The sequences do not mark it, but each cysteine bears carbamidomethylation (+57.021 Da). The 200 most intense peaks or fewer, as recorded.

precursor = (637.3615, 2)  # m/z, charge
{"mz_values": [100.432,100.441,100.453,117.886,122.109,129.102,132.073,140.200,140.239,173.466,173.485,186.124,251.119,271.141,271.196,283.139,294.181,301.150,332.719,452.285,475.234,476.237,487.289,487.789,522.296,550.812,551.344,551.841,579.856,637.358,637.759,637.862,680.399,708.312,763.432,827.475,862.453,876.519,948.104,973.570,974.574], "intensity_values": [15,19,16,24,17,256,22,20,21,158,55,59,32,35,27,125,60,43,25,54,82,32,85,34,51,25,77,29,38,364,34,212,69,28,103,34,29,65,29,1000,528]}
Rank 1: DGKPLLQVEFK
Probability correct: 99%
Not ruled out: none close
PTMs: none; Calculated mass: 1272.7078 Da; Precursor mass error: +0.5 ppm; Bonds covered: 7 of 10; From protein: Heat shock protein S (SJAG_01186, B6JZZ7); Species: Schizosaccharomyces japonicus; Stretches of unproven order: L6-Q7, V8-E9, F10-K11
Peak labels: 129.102 = y1-H2O | 186.124 = int(GK) | 283.139 = b3-H2O | 294.181 = y2 | 301.150 = b3 | 452.285 = int(PLLQ) | 487.289 = y8²⁺ | 487.789 = y8²⁺ 13C | 522.296 = y4 | 551.344 = y9²⁺ | 551.841 = y9²⁺ 13C | 579.856 = y10²⁺ | 637.358 = parent²⁺ | 637.862 = parent²⁺ 13C | 680.399 = int(PLLQVE) | 763.432 = y6 | 876.519 = y7 | 973.570 = y8 | 974.574 = y8 13C

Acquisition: This one is from Schizosaccharomyces japonicus. Recorded for this sample: material: vegetative cells; genotype: Pab2-TurboID fusion; treatment: bait: Pab2-TurboID proximity labeling; extract: streptavidin enrichment of biotinylated proteins. Digestion protease: trypsin. MS instrument: Orbitrap Fusion | fragmentation: HCD.